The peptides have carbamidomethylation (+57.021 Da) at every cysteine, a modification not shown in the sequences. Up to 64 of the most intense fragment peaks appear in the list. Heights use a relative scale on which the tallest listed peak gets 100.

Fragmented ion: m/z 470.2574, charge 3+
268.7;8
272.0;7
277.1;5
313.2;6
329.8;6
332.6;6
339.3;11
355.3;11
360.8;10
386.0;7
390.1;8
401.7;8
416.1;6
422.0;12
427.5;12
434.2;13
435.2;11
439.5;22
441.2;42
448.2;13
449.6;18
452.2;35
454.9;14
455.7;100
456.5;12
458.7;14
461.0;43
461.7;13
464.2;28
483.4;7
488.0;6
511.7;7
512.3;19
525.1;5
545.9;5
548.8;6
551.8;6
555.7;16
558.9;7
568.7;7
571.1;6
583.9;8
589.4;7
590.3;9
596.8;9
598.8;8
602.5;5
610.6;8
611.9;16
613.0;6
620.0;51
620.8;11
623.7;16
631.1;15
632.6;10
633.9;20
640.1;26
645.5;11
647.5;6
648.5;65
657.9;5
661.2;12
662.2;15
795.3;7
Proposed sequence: LGQSRPIYEAFK, probability 90%
Modifications: none
Chemical formula: C65H101N17O18
Error: -0.5 ppm
Matched intensity: 17%
Bond coverage: 5 of 11
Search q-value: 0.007
Protein match: oligopeptidase A (KP509_12G069900, A0A8T2TK49)
Protein positions: 215-226
Residues whose order the peaks leave open: P6-K12
Fragment annotation:
ion	m/z
y11^2	648.5
y10^2	620.0
y8^2	512.3
y9^2	555.7
y7^2	434.2

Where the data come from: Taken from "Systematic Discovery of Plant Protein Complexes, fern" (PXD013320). The sample material stems from Ceratopteris richardii. Experimental condition: run type: fraction series; material: frond extract; extract: native extract, size exclusion chromatography. The enzyme used for digestion was trypsin. Instrument = Orbitrap Fusion. Fragment masses are of low resolution, good to about 0.5 m/z.